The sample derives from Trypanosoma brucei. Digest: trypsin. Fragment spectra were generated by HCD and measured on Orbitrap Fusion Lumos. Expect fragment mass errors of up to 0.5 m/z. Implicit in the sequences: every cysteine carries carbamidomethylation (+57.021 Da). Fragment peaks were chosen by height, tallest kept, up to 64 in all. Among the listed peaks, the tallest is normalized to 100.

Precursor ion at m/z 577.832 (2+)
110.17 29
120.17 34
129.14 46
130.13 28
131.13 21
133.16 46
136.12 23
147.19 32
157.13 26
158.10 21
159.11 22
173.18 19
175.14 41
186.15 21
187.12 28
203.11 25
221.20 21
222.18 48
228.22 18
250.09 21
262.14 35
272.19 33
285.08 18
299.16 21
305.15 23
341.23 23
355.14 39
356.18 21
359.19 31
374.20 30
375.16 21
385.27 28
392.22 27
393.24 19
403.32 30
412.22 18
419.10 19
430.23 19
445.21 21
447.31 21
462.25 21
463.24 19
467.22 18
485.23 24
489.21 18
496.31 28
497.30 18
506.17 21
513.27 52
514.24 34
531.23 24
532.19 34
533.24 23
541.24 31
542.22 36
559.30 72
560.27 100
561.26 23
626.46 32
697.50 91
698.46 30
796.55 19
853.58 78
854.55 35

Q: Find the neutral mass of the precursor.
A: Neutral mass = 2 × (m/z − 1.00728) = 1153.649 Da.

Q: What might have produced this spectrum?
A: SDVGVALQLPR
Probability: 0.99

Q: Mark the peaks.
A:
y(1)-18	157.13
y(1) or a(2)	175.14
b(2)	203.11
y(2)	272.19
b(4)-18	341.23
b(4)	359.19
y(3)	385.27
a(5)	430.23
y(4)-17	496.31
y(4)	513.27
y(5)	626.46
y(6)	697.50
y(6)+i	698.46
y(7)	796.55
y(8)	853.58
y(8)+i	854.55

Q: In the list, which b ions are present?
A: b2 and b4.